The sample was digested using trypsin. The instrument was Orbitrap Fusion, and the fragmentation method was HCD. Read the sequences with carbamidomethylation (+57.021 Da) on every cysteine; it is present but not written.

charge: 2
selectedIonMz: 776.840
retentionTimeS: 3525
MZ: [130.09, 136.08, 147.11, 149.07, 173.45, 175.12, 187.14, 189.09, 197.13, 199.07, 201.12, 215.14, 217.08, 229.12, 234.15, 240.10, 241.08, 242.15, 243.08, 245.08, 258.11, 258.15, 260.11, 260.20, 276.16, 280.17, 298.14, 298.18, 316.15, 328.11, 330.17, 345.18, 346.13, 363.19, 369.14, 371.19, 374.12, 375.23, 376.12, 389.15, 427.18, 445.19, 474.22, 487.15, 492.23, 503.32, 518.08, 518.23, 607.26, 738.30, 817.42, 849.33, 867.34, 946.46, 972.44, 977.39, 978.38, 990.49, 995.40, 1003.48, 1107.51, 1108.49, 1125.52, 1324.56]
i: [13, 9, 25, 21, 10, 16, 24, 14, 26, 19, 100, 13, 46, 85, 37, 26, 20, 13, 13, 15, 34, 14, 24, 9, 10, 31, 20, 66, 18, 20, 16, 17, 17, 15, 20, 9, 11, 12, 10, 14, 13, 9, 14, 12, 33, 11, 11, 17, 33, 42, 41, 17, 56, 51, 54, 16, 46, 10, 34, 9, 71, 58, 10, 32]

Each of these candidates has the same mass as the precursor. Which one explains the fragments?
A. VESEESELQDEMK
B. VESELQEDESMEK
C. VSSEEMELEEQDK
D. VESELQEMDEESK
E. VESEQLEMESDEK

D.

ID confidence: secure, 99%
Assignments: y1-NH3+ = 130.09 | y1+ = 147.11 | int(ES-CO) = 189.09 | int(ES-H2O) = 199.07 | a2+ = 201.12 | int(ES) = 217.08 | b2+ = 229.12 | y2+ = 234.15 | int(QE-H2O) = 240.10 | int(LQ) = 242.15 | int(DE) = 245.08 | int(QE) = 258.11 | b3-H2O+ = 298.14 | b3+ = 316.15 | int(ESE-H2O) = 328.11 | int(SEL) = 330.17 | y3-H2O+ = 345.18 | int(ESE) = 346.13 | y3+ = 363.19 | int(ELQ) = 371.19 | int(DEE) = 374.12 | int(EMD) = 376.12 | int(QEM) = 389.15 | b4-H2O+ = 427.18 | b4+ = 445.19 | y4-H2O+ = 474.22 | y4+ = 492.23 | y5+ = 607.26 | y6+ = 738.30 | y7-H2O+ = 849.33 | y7+ = 867.34 | y8-H2O+ = 977.39 | y8-NH3+ = 978.38 | y8+ = 995.40 | y9+ = 1108.49 | y11+ = 1324.56